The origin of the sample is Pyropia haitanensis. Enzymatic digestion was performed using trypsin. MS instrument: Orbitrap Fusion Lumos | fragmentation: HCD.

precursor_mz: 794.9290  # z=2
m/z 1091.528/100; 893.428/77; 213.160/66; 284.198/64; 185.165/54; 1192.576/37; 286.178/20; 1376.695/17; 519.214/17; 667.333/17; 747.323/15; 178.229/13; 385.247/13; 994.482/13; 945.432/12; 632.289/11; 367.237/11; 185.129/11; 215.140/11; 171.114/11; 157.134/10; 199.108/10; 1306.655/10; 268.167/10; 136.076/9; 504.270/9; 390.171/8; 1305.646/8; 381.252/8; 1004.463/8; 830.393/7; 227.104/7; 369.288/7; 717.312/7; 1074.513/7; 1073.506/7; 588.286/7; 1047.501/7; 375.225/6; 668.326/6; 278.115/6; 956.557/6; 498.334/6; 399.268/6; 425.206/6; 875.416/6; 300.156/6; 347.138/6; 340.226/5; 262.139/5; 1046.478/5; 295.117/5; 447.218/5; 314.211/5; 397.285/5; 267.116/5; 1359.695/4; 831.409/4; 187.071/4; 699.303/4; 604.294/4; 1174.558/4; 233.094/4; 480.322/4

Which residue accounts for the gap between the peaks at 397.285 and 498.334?
Subtraction gives 101.049, which matches the residue mass of threonine (T) (101.048).

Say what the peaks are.
* 262.139 = y2+ +DK
* 375.225 = y3+ +L
* 504.270 = y4+ +E
* 667.333 = y5+ +Y
* 893.428 = y7+ +PE
* 447.218 = y7++
* 994.482 = y8+ +T
* 1091.528 = y9+ +P
* 1192.576 = y10+ +T
* 1376.695 = y12+ +AL
* 213.160 = b2+ +LV
* 284.198 = b3+ +A
* 397.285 = b4+ +L
* 498.334 = b5+ +T
* 875.416 = y7-H2O+
* 1074.513 = y9-NH3+
* 1174.558 = y10-H2O+
* 588.286 = y10-NH3++
* 480.322 = b5-H2O+
* 185.165 = a2+
* 369.288 = a4+
* 157.134 = internal AL-CO
* 171.114 = internal VA
* 185.129 = internal AL
* 199.108 = internal TP
* 215.140 = internal LT
* 227.104 = internal PE
* 268.167 = internal ALT-H2O
* 286.178 = internal ALT
* 300.156 = internal TPT
* 385.247 = internal VALT
* 425.206 = internal PTPE
* 519.214 = internal PEYE
* 717.312 = internal PTPEYE
* 747.323 = internal PEYELD
* 136.076 = Imm-Y

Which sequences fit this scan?
LVALTPTPEYELDK (prob. 99%)

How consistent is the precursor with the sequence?
Compared with the calculated m/z (794.9271), the error amounts to +2.4 ppm.

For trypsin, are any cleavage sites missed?
No missed cleavages.

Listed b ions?
b2, b3, b4 and b5.

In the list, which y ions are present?
y2, y3, y4, y5, y7, y8, y9, y10 and y12.